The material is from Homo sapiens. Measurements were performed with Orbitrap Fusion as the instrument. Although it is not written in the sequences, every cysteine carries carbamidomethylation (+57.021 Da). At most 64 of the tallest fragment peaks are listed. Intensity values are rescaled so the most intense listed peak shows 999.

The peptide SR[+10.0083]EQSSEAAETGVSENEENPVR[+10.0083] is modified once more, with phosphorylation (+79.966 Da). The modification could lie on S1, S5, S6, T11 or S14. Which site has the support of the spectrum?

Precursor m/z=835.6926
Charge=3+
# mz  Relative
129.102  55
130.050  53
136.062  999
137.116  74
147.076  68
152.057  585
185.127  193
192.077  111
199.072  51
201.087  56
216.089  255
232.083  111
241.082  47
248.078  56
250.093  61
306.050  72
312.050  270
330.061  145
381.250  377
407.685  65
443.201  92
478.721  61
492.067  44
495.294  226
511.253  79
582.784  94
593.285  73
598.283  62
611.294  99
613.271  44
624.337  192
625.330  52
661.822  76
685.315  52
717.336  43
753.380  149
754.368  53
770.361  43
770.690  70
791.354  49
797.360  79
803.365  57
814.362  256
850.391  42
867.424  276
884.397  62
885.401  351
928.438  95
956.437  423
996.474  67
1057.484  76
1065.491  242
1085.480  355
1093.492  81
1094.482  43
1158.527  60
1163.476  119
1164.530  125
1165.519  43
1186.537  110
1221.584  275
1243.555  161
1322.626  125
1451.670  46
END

Answer: S14 (SR[+10.0083]EQSSEAAETGVS[+79.9663]ENEENPVR[+10.0083]). When tested against y9 at 1163.476, b11 at 1186.537 and b12 at 1243.555, the placement at S14 holds and the placement at T11 does not. The site that agrees with b8 at 885.401, b9 at 956.437 and b10 at 1085.480 is S14 and not S6. Looking at b8 at 885.401, b9 at 956.437 and b10 at 1085.480, the match is with S14, not with S5.

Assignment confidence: 99%
Peak assignments:
185.127,y1
201.087,internal EA
381.250,y3
407.685,b7²⁺
443.201,b8²⁺
478.721,b9²⁺
495.294,y4
511.253,b4
582.784,y10-H3PO4²⁺
598.283,b5
611.294,y11-H3PO4²⁺
613.271,b12-H2O²⁺
624.337,y5
625.330,y5 isotope
661.822,y12-H3PO4²⁺
685.315,b6
753.380,y6
814.362,b7
850.391,y7-NH3
867.424,y7
885.401,b8
928.438,a9
956.437,b9
996.474,y8
1057.484,a10
1065.491,y9-H3PO4
1085.480,b10
1158.527,a11
1163.476,y9
1186.537,b11
1221.584,y11-H3PO4
1243.555,b12
1322.626,y12-H3PO4
1451.670,y13-H3PO4